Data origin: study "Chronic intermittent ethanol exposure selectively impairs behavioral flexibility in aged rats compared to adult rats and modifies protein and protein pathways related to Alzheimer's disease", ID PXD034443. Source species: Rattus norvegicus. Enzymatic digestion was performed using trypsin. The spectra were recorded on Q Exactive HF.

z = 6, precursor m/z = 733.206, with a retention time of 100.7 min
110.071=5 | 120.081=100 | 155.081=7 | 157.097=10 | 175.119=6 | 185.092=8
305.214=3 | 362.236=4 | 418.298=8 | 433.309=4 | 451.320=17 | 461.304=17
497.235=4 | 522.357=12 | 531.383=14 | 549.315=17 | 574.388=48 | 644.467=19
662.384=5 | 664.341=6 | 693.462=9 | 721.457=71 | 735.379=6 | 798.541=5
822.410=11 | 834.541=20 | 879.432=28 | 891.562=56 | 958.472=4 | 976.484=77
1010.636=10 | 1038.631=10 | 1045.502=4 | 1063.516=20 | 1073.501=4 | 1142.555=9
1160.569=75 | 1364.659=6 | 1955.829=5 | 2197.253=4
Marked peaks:
110.071,Imm-H
120.081,Imm-F
305.214,cleaved tag
418.298,b1
433.309,y1-H2O
451.320,y1
497.235,PGIND internal
522.357,y2
531.383,b2
644.467,b3
798.541,b5
Peptide call: [+304.2071]-ILIPGINDAVAPVTDEEHELYDHIDFDMEEFAK[+304.2071]
Match confidence: 0.60
Observed mass: 4393.192 Da